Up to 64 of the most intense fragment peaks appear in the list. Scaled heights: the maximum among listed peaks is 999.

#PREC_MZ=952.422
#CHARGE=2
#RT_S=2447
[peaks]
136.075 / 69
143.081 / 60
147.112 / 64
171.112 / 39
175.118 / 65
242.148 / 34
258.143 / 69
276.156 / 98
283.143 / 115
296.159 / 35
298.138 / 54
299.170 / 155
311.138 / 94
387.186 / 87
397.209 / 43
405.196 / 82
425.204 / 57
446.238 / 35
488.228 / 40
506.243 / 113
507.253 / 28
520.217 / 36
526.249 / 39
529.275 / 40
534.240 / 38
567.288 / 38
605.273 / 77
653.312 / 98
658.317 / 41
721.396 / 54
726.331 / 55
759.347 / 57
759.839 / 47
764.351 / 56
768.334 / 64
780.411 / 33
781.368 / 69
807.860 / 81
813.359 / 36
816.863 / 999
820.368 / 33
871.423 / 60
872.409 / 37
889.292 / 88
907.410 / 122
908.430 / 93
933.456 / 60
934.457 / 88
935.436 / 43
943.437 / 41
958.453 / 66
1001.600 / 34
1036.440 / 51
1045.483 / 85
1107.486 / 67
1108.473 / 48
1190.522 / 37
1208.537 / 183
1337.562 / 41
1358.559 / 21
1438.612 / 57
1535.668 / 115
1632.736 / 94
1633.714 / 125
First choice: AAQ[+0.9840]PPTETAESSQAEEEK
P(correct): 90%
Other contenders: AAQPPTETAESSQAEEEK isolated at M+1 [5%]
The 1 Da shift has two readings: isotope or deamidation.
Elemental formula: C77H122N20O36
Explained intensity: 57%
Neutral mass: 1902.829 Da
Residues the ladder does not order: S12-Q13
Peak labels (best match): 147.112 y(1) +K | 276.156 y(2) +E | 405.196 y(3) +E | 534.240 y(4) +E | 605.273 y(5) +A | 820.368 y(7) +SQ | 907.410 y(8) +S | 1036.440 y(9) +E | 1107.486 y(10) +A | 1208.537 y(11) +T | 1337.562 y(12) +E | 1438.612 y(13) +T | 1535.668 y(14) +P | 768.334 y(14)^2 | 1632.736 y(15) +P | 816.863 y(15)^2 | 143.081 b(2) +AA | 567.288 b(6) | 258.143 y(2)-H2O | 387.186 y(3)-H2O | 1190.522 y(11)-H2O | 759.347 y(14)-H2O^2 | 759.839 y(14)-NH3^2 | 807.860 y(15)-H2O^2 | 943.437 prec-H2O^2 | 296.159 int PPT | 298.138 int AQ[+0.9840]P | 425.204 int Q[+0.9840]PPT | 526.249 int PPTET

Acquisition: The analysed material came from Mus musculus. The sample: genotype: wild type. Digestion was done with trypsin. Tandem mass spectra were obtained on Q Exactive Plus by means of HCD fragmentation.